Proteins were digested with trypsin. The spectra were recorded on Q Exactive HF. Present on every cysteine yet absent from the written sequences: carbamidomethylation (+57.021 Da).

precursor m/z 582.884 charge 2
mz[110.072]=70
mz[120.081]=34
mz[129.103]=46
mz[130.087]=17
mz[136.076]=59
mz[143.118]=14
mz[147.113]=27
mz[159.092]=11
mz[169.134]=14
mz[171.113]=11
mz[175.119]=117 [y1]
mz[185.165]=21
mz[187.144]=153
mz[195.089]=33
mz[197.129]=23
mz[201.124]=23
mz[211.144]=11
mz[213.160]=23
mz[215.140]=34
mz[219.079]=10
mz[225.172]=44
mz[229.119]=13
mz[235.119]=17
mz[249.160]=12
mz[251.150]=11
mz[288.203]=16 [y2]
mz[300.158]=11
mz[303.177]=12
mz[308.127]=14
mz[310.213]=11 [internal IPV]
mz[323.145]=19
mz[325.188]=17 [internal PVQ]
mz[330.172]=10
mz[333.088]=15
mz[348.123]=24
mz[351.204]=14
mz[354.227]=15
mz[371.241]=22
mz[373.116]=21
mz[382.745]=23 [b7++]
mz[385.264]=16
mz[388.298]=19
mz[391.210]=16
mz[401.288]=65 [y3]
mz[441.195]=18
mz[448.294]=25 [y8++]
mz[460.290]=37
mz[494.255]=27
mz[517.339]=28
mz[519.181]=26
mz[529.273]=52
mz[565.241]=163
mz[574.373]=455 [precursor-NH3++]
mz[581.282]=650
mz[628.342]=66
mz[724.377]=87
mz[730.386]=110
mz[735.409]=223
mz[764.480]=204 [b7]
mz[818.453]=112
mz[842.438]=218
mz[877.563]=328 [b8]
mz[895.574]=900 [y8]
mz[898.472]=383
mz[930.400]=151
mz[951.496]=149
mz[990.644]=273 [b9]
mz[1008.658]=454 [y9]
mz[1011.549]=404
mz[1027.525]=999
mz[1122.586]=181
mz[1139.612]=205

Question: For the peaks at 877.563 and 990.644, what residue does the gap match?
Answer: Gap of 113.081 observed, consistent with residue mass 113.084 for leucine or isoleucine (L/I).

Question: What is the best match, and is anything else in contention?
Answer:
1. RIPVQLGIIR	secure

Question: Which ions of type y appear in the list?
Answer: y1, y2, y3, y8 and y9.

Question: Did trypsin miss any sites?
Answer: Count: 1. Location: after R1.

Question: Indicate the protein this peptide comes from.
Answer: Mog1 protein, putative (BN1205_052700, B9QHC3, Toxoplasma gondii), residues 124 to 133.